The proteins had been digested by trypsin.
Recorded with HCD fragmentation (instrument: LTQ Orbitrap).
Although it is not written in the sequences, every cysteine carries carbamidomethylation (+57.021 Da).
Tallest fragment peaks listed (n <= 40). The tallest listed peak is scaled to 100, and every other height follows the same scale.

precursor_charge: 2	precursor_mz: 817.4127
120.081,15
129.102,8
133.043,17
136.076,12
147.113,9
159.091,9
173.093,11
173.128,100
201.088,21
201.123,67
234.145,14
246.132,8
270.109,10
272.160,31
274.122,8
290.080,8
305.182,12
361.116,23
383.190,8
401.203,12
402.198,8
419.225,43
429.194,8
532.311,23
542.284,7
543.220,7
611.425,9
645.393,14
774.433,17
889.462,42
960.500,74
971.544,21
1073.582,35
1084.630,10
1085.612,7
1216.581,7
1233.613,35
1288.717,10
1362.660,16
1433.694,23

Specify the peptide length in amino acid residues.
The peptide has 15 residues.

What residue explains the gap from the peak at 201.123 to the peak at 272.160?
They sit 71.037 apart, and that matches alanine (A) (residue mass 71.037).

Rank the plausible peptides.
SIAECLADELINASK, secure, 99%

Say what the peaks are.
a2 = 173.128, y9 = 960.500, b2 = 201.123, y4 = 419.225, y8 = 889.462, y11 = 1233.613, y10 = 1073.582, b3 = 272.160, int. AEC = 361.116, y5 = 532.311, y13 = 1433.694, int. AE = 201.088, imm C(cam) = 133.043, y7 = 774.433, y12 = 1362.660, y2 = 234.145, y6 = 645.393, b4 = 401.203, y3 = 305.182, int. AE-CO = 173.093, y1 = 147.113, int. EC = 290.080, y1-H2O = 129.102, b4-H2O = 383.190, int. CL = 274.122, y4-NH3 = 402.198, y11-NH3 = 1216.581, b5-H2O = 543.220